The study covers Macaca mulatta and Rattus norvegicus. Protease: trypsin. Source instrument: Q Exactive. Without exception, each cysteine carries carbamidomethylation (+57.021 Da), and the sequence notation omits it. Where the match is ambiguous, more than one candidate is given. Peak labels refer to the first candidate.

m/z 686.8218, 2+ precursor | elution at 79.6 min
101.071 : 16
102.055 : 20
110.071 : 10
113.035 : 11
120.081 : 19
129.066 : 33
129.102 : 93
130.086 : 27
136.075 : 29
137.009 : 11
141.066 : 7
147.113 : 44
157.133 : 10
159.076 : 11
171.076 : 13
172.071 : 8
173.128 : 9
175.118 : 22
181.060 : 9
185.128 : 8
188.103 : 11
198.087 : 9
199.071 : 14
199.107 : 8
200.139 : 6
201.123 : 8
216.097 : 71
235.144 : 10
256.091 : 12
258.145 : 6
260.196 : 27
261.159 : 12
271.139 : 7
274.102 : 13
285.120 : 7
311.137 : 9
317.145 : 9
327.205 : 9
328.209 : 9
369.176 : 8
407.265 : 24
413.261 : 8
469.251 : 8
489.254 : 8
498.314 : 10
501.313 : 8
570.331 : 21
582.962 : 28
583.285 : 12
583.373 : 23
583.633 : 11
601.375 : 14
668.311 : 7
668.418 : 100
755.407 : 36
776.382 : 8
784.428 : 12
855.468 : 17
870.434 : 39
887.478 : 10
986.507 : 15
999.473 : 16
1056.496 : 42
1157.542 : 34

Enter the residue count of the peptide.
12 residues.

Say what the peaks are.
m/z 147.113: y1
m/z 260.196: y2
m/z 407.265: y3
m/z 570.331: y4
m/z 755.407: y6
m/z 870.434: y7
m/z 999.473: y8
m/z 1056.496: y9
m/z 1157.542: y10
m/z 216.097: b2
m/z 317.145: b3
m/z 129.102: y1-H2O
m/z 130.086: y1-NH3
m/z 198.087: b2-H2O
m/z 199.071: b2-NH3
m/z 188.103: a2
m/z 101.071: immonium Q
m/z 102.055: immonium E
m/z 120.081: immonium F
m/z 136.075: immonium Y

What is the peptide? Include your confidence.
TNTGEDGQYFLK
Estimated confidence: near certain, 99%